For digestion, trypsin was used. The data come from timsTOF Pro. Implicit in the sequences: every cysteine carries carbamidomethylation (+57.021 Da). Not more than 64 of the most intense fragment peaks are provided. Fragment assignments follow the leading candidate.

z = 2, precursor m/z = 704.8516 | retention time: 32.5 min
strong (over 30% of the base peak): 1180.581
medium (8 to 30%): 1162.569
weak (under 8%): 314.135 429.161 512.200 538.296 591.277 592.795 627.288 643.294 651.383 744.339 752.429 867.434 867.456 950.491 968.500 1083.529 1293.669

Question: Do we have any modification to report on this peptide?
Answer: Modifications to report: none.

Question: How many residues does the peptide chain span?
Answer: Length: 12 residues.

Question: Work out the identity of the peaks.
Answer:
314.135 int. PDT
429.161 int. PDTD
538.296 y4
643.294 int. PDTDTI
651.383 y5
752.429 y6
867.456 y7
950.491 y8-H2O
968.500 y8
1083.529 y9
1162.569 y10-H2O
1180.581 y10
1293.669 y11

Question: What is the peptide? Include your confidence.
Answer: DLPDTDTITVYR, 99%

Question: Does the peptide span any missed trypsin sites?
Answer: Missed cleavages: none.

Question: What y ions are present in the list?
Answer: y4, y5, y6, y7, y8, y9, y10 and y11.

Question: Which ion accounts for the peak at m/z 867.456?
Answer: The annotation at m/z 867.456 is y7, which stands for the last 7 residues (DTITVYR), charge 1+.

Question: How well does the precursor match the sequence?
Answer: Theoretical m/z = 704.8514, thus error = +0.3 ppm.